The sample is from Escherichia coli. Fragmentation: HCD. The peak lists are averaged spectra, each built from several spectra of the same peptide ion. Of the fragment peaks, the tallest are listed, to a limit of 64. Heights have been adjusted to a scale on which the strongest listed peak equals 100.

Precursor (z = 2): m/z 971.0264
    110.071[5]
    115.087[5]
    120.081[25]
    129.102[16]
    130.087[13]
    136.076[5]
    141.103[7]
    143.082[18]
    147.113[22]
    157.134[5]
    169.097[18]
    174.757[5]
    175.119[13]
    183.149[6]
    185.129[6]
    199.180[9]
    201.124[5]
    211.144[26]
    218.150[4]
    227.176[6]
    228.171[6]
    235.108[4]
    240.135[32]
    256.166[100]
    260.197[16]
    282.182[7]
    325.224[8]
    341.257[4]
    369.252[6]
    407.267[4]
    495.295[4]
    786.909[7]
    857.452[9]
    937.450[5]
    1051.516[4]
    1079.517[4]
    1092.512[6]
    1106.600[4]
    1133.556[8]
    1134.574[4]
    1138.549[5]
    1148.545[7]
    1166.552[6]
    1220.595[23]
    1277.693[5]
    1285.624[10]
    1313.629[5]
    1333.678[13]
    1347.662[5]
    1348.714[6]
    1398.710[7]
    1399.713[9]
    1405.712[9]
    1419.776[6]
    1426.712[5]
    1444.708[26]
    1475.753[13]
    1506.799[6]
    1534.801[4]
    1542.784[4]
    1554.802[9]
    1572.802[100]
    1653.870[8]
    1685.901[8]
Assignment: AAILPAAISFEQAAASFLK and a sodium ion in place of a proton (+21.982 Da), position not fixed by the fragments
Estimated confidence: 99%
Source protein: Quinone oxidoreductase 1 (qorA, P28304)
Position in protein: 106-124
Species: Escherichia coli
Peak identities:
a2 115.087
F immonium 120.081
b2 143.082
int(AI-CO) 157.134
y1 169.097
int(LP-CO) 183.149
int(AI) 185.129
int(IL-CO) 199.180
int(IS) 201.124
int(LP) 211.144
int(IL) 227.176
a3 228.171
int(SF) 235.108
int(PAA) 240.135
b3 256.166
y2 282.182
a4 341.257
b4 369.252
y15^2 786.909
y8 857.452
y10 1133.556
y10 M+1 1134.574
y11 1220.595
y12 1333.678
y14 1475.753
y15-H2O 1554.802
y15 1572.802
y16 1685.901